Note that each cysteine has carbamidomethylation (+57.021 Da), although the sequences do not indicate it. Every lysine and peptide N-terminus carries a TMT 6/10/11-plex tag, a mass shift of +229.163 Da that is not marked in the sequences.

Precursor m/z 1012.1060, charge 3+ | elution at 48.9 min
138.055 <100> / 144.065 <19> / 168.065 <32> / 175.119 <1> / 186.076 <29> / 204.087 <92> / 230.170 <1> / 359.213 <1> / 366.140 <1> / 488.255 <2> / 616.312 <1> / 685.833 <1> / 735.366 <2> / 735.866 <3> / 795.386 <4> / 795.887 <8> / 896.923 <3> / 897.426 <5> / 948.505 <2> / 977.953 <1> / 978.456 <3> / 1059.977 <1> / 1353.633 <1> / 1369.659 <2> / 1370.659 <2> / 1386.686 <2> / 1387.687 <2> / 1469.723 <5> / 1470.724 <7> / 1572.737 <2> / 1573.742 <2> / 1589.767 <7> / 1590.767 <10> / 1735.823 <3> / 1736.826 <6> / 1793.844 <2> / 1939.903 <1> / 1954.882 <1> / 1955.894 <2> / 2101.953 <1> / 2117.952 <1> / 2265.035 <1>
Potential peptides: {"EEQFN(+1647.61)STFR": "90%"}
Modifications: an N-glycan of composition HexNAc5Hex3Fuc1 on N5
Molecular formula: C122[13C]4H197N20[15N]O64
Error: +1.7 ppm
Intensity explained: 89%
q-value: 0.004
Protein: Immunoglobulin heavy constant gamma 2 (IGHG2, P01859)
Position in protein: 172-180
Protein's organism: Homo sapiens
Residues whose order the peaks leave open: F4-F8
Ion assignments:
ion	m/z
oxonium HexNAc fragment	138.055
oxonium HexNAc	204.087
oxonium HexNAc-2H2O	168.065
oxonium HexNAc-H2O	186.076
oxonium HexNAc fragment	144.065
Y1 M+1	1590.767
Y1(2+) M+1	795.887
Y1	1589.767
Y1+Fuc M+1	1736.826
Y2(2+) M+1	897.426
Y1(2+)	795.386
Y1+Fuc	1735.823
Y2(2+)	896.923
Y3 M+1	1955.894
Y0 M+1	1387.687
b2	488.255
Y0	1386.686
oxonium HexHexNAc	366.140
whole tag	230.170
Y3(2+)	977.953
y1	175.119
b3	616.312
Y3	1954.882
b1	359.213

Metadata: Organism of origin: Homo sapiens. Experimental condition: strain: HEK293; material: cell lysate; treatment: anti-myc co-immunoprecipitation (PMP22 bait); extract: anti-myc immunoprecipitate; method: TMT 6-plex, MudPIT LC-MS/MS. Protease: trypsin. For these spectra the fragmentation method was HCD.